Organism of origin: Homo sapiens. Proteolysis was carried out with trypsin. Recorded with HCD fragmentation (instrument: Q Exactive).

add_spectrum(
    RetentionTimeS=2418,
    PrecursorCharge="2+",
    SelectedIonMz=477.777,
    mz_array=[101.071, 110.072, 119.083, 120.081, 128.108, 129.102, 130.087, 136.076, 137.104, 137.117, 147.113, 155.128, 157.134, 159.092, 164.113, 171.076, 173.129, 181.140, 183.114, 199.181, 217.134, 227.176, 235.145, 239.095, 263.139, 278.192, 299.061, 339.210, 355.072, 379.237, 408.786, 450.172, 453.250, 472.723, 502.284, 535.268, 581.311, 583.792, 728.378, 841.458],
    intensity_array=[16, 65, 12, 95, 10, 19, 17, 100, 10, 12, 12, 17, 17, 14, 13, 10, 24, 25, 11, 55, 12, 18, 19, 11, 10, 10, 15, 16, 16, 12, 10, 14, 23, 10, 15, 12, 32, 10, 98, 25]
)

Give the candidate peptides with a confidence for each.
ILFQNTGR(+6) (confidence 0.99)

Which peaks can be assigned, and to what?
- 101.071: imm Q
- 120.081: imm F
- 164.113: y(1)-NH3
- 181.140: y(1)
- 199.181: a(2)
- 227.176: b(2)
- 339.210: y(3)
- 453.250: y(4)
- 581.311: y(5)
- 728.378: y(6)
- 841.458: y(7)

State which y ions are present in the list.
y1, y3, y4, y5, y6 and y7.